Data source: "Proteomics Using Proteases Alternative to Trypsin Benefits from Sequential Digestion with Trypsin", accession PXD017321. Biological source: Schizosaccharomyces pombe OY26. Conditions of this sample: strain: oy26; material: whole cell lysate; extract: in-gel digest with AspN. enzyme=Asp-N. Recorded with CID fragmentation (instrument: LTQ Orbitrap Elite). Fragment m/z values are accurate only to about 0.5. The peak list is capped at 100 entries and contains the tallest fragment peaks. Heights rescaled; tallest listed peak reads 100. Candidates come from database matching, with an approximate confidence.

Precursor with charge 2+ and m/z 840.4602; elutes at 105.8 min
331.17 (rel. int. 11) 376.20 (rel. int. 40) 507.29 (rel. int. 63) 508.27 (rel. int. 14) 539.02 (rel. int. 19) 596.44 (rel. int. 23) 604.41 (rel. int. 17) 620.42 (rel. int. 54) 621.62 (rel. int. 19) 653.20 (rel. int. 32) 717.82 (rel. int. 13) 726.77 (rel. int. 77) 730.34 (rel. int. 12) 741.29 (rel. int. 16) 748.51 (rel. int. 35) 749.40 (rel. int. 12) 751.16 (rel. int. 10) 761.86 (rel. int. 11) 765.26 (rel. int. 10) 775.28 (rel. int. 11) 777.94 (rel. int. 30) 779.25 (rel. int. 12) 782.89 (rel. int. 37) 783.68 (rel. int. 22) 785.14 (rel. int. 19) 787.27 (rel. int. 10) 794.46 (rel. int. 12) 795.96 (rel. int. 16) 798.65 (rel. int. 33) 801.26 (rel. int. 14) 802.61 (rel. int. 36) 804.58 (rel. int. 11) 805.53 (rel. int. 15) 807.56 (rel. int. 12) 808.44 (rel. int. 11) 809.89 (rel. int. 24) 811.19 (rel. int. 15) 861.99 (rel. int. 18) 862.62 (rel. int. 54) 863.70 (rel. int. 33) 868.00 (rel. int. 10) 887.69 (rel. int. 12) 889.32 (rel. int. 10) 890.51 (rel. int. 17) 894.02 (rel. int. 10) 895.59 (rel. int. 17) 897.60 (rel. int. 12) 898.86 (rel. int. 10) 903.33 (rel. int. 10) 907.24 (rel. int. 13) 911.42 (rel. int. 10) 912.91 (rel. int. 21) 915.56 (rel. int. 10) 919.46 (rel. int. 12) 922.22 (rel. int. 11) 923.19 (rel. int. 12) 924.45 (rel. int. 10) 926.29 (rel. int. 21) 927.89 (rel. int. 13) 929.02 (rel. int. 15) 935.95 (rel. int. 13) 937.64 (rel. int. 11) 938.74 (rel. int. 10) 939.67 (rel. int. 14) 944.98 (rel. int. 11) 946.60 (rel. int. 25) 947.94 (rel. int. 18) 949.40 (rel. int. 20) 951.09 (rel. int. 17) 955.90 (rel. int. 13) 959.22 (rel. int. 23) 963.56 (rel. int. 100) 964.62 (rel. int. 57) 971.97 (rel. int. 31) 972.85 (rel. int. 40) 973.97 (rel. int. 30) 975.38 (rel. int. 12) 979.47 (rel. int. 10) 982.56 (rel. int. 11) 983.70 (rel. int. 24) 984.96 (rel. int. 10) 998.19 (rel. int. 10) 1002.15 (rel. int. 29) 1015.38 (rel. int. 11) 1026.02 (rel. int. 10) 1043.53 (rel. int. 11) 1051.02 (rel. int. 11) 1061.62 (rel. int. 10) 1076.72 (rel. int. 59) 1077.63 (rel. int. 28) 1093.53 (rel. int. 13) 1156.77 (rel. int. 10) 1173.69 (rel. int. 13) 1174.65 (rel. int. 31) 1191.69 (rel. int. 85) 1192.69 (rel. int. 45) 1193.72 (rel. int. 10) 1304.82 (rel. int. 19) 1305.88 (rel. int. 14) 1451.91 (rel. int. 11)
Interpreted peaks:
507.29	y4
620.42	y5 +L
748.51	y6 +K
862.62	y7 +N
963.56	y8 +T
1076.72	y9 +L
539.02	y9^2
1191.69	y10 +D
596.44	y10^2
1304.82	y11 +I
653.20	y11^2
1451.91	y12 +F
726.77	y12^2
782.89	y13^2 +I
376.20	b3 +DIF
604.41	b5 +ID
1173.69	b10
946.60	y8-NH3
508.27	y4 iso1
621.62	y5 iso1
749.40	y6 iso1
863.70	y7 iso1
964.62	y8 iso1
1077.63	y9 iso1
1192.69	y10 iso1
1305.88	y11 iso1
Best candidate: DIFIDLTNKLGFQR [secure, 99%]
Intensity explained: 46% | Bond coverage: 10 of 13 | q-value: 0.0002 | Order taken from the database: G11-R14